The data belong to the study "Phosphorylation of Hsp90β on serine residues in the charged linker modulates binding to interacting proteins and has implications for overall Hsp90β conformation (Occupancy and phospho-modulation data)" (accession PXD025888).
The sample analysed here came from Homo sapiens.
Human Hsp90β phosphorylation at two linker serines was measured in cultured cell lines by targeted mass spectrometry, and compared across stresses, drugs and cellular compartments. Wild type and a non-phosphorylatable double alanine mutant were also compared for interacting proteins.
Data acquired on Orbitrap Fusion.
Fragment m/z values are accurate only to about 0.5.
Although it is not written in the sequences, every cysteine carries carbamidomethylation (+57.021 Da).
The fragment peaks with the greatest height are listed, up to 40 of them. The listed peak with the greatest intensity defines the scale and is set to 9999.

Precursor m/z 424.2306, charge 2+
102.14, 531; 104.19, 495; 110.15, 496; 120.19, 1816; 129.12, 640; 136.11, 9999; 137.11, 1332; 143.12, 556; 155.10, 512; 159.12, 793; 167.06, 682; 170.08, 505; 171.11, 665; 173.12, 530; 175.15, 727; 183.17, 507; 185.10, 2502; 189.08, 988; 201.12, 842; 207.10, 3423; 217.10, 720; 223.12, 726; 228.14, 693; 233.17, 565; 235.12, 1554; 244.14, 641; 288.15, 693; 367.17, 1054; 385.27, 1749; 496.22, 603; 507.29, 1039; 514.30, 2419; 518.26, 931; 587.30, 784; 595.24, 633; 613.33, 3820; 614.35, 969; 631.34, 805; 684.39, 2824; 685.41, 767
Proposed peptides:
#1 YAVESIR[Label:13C(6)15N(4)] | 0.99
Elemental formula: C31[13C]6H60N6[15N]4O12
Mass error: -1.0 ppm
Explained intensity: 44%
Source protein: Ribosome-releasing factor 2, mitochondrial (GFM2, Q969S9)
Position in protein: 206-212
Taxon: Homo sapiens
Explained peaks:
102.14, 531 (n/a); 104.19, 495 (n/a); 110.15, 496 (n/a); 120.19, 1816 (n/a); 129.12, 640 (n/a); 136.11, 9999 (n/a); 137.11, 1332 (n/a); 143.12, 556 (n/a); 155.10, 512 (n/a); 159.12, 793 (n/a); 167.06, 682 (y1-H2O); 170.08, 505 (n/a); 171.11, 665 (n/a); 173.12, 530 (n/a); 175.15, 727 (n/a); 183.17, 507 (n/a); 185.10, 2502 (y1); 189.08, 988 (n/a); 201.12, 842 (n/a); 207.10, 3423 (a2); 217.10, 720 (b2-H2O); 223.12, 726 (n/a); 228.14, 693 (n/a); 233.17, 565 (n/a); 235.12, 1554 (b2); 244.14, 641 (n/a); 288.15, 693 (n/a); 367.17, 1054 (y3-H2O); 385.27, 1749 (y3); 496.22, 603 (y4-H2O); 507.29, 1039 (n/a); 514.30, 2419 (y4); 518.26, 931 (n/a); 587.30, 784 (n/a); 595.24, 633 (n/a); 613.33, 3820 (y5); 614.35, 969 (y5 M+1); 631.34, 805 (n/a); 684.39, 2824 (y6); 685.41, 767 (y6 M+1)